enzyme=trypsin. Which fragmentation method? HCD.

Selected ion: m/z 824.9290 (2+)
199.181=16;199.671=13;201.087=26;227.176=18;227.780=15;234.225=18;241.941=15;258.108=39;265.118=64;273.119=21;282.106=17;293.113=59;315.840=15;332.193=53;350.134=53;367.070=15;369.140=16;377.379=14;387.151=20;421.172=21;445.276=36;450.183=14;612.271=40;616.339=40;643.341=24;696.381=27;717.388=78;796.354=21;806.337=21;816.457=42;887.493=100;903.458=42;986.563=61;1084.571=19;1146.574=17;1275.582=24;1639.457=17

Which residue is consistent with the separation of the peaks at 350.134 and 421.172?
The spacing comes out at 71.038. That corresponds to alanine (A), residue mass 71.037.

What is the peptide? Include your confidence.
YEGAEIVAVTGNLGQK (prob. 0.99)

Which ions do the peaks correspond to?
internal AE at 201.087 | internal EGA at 258.108 | a2+ at 265.118 | internal TGN at 273.119 | b2+ at 293.113 | y3+ at 332.193 | b3+ at 350.134 | internal EGAE at 387.151 | b4+ at 421.172 | y4+ at 445.276 | y6+ at 616.339 | y7+ at 717.388 | y8+ at 816.457 | y9+ at 887.493 | y10+ at 986.563

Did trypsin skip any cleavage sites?
None.

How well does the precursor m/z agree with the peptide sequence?
Since the calculated m/z is 824.9307, the error works out to -2.0 ppm.